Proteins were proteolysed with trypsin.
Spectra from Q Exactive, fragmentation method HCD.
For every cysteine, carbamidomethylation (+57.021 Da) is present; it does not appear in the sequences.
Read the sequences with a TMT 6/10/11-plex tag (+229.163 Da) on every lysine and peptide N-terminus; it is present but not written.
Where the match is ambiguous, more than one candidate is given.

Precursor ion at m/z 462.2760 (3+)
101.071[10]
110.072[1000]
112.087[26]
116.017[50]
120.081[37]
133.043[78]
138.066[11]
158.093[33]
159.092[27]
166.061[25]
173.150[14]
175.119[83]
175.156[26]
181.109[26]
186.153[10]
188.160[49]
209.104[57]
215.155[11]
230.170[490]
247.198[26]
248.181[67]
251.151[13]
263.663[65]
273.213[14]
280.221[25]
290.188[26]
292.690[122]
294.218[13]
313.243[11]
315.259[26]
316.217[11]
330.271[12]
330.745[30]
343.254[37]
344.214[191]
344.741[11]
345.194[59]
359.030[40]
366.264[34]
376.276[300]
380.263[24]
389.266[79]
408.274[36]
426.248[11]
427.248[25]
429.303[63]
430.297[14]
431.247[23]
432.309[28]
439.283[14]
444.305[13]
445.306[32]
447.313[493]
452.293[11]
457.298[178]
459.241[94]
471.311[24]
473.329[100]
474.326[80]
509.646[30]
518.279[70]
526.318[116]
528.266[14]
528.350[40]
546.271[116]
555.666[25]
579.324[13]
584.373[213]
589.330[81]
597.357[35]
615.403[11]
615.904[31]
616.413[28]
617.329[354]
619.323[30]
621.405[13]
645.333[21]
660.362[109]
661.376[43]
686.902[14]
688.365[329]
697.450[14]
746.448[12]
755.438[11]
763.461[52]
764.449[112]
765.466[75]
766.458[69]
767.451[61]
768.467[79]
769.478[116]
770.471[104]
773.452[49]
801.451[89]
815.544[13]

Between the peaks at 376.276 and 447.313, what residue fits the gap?
Peak-to-peak difference 71.037; matches alanine (A), residue mass 71.037.

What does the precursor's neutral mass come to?
Subtract 1.00728 from the m/z and multiply the result by 3: 1383.806 Da.

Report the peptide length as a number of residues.
Peptide length = 8 residues.

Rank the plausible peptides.
NLCAIHAK
Assignment confidence: 0.99

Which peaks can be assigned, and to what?
376.28 [y1] | 447.31 [y2] | 584.37 [y3] | 292.69 [y3^2] | 697.45 [y4] | 344.21 [b1] | 457.30 [b2] | 617.33 [b3] | 688.37 [b4] | 801.45 [b5] | 439.28 [b2-H2O] | 316.22 [a1] | 429.30 [a2] | 589.33 [a3] | 773.45 [a5] | 181.11 [internal HA-CO] | 209.10 [internal HA] | 251.15 [internal IH] | 110.07 [imm H] | 133.04 [imm C(cam)] | 230.17 [cleaved tag]

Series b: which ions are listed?
b1, b2, b3, b4 and b5.